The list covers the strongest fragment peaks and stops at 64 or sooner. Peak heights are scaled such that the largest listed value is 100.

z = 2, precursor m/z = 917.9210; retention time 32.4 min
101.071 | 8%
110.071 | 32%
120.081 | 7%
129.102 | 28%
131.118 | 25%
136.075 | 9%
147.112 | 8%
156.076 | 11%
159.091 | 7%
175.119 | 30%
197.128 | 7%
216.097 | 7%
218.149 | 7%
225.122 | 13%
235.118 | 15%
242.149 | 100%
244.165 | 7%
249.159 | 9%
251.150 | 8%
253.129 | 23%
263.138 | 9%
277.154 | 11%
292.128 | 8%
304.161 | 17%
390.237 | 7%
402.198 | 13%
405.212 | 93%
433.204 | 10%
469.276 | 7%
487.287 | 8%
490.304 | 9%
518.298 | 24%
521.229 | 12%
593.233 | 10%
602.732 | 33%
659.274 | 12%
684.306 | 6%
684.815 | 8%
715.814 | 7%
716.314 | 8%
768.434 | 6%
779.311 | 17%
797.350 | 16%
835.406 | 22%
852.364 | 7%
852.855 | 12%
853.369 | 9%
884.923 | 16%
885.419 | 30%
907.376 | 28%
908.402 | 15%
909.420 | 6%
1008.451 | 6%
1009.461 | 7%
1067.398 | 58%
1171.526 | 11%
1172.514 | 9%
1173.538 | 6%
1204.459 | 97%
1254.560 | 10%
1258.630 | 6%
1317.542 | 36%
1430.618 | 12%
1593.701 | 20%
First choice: IQYLIHC[Carbamidomethyl]QWC[Carbamidomethyl]EER - very high, 99%
Calculated monoisotopic mass: 1833.8291 Da; Precursor mass error: -0.9 ppm; From protein: tRNA (guanine(27)-N(2))-dimethyltransferase (TRMT1L, Q7Z2T5); Protein positions: 482-494; Neutral mass: 1833.827 Da; Residues whose order the peaks leave open: I1-Q2
Labelled peaks:
242.149 → b2
1204.459 → y8
405.212 → b3
1067.398 → y7
1317.542 → y9
602.732 → y8 2+
110.071 → immonium H
175.119 → y1
907.376 → y6
518.298 → b4
1593.701 → y11
304.161 → y2
779.311 → y5
797.350 → y11 2+
225.122 → b2-NH3
852.855 → y12-NH3 2+
1430.618 → y10
659.274 → y9 2+
277.154 → int YL
593.233 → y4
433.204 → y3
136.075 → immonium Y
490.304 → a4
249.159 → int YL-CO
101.071 → immonium Q
292.128 → int QY
716.314 → y10 2+ iso1
251.150 → int IH
715.814 → y10 2+
159.091 → immonium W
852.364 → y12-H2O 2+
390.237 → int YLI
768.434 → b6

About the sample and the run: The specimen is from Homo sapiens. Fragmentation | HCD.